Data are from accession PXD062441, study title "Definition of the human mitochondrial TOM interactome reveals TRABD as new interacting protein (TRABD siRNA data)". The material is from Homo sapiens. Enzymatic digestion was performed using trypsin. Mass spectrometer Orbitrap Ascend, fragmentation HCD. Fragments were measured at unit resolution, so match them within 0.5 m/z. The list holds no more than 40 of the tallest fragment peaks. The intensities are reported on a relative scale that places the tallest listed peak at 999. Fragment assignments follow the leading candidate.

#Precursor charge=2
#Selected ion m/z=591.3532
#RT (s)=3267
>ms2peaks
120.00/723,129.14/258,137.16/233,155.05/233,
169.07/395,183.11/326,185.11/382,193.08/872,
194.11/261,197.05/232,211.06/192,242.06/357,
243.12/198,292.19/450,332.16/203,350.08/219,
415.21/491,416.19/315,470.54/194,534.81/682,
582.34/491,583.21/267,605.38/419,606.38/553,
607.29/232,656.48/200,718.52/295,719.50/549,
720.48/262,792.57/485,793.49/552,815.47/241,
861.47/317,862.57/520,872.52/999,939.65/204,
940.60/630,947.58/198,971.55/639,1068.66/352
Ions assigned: {"y1 +K[Label:13C(6)15N(2)]": 155.05, "y6": 656.48, "y8 +SE": 872.52, "y9 +V": 971.55, "y10 +P": 1068.66, "y10^2+": 534.81, "b2 +LP": 211.06, "y1-18": 137.16, "b2-18": 193.08, "b3-18": 292.19, "a2": 183.11, "precursor-18^2+": 582.34, "imm. F": 120.00}
Ranked matches: {"LPVSEGVFVVK[Label:13C(6)15N(2)]": "99%"}
Modifications: a heavy SILAC label on K11; Theoretical neutral mass: 1180.6947 Da; Precursor mass error: -2.4 ppm; Explained intensity: 41%; Bonds covered: 5 of 10; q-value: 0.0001; Observed mass: 1180.692 Da; Residues the ladder does not order: S4-E5, G6-V10